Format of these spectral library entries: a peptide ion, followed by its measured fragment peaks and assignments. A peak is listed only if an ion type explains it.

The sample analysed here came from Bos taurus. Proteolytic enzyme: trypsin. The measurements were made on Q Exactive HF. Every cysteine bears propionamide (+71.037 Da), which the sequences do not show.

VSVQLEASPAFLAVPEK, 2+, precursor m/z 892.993
129.103 Th, 13 "y1-H2O"
187.108 Th, 18 "b2"
197.129 Th, 12 "internal-VP"
214.154 Th, 10 "internal-QL-CO"
228.135 Th, 25 "internal-VQ"
242.151 Th, 12 "internal-QL"
268.165 Th, 26 "b3-H2O"
315.167 Th, 23 "internal-SVQ"
371.193 Th, 15 "internal-QLE"
373.208 Th, 100 "y3"
414.237 Th, 14 "b4"
428.250 Th, 11 "internal-SVQL"
429.243 Th, 11 "y8-NH3++"
472.280 Th, 19 "y4"
500.290 Th, 16 "internal-PAFLA"
543.312 Th, 17 "y5"
599.357 Th, 15 "internal-PAFLAV"
741.404 Th, 15 "y14-H2O++"
971.553 Th, 32 "y9"
1058.588 Th, 19 "y10"
1129.622 Th, 25 "y11"
1258.667 Th, 44 "y12"
1371.752 Th, 22 "y13"
Reliability: 99%

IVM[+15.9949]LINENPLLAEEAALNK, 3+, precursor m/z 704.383
147.112 Th, 43 "y1"
185.164 Th, 87 "a2"
213.160 Th, 64 "b2"
244.131 Th, 24 "y2-NH3"
261.156 Th, 37 "y2"
473.277 Th, 31 "b4"
586.358 Th, 33 "b5"
645.354 Th, 51 "y6"
774.403 Th, 80 "y7"
845.437 Th, 100 "y8"
943.497 Th, 53 "b8"
958.516 Th, 80 "y9"
1023.515 Th, 55 "b9-NH3"
Reliability: 99%

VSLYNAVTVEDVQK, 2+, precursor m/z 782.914
129.103 Th, 15 "y1-H2O"
136.076 Th, 35 "imm(Y)"
147.113 Th, 22 "y1"
187.108 Th, 19 "b2"
258.144 Th, 27 "y2-NH3"
275.173 Th, 24 "y2"
278.113 Th, 25 "internal-YN"
282.182 Th, 80 "b3-H2O"
285.157 Th, 13 "internal-NAV"
300.191 Th, 17 "b3"
374.239 Th, 28 "y3"
560.273 Th, 20 "b5-NH3"
618.308 Th, 27 "y5"
717.376 Th, 26 "y6"
818.426 Th, 100 "y7"
917.489 Th, 72 "y8"
988.530 Th, 30 "y9"
1102.565 Th, 49 "y10"
1265.649 Th, 25 "y11"
Reliability: 99%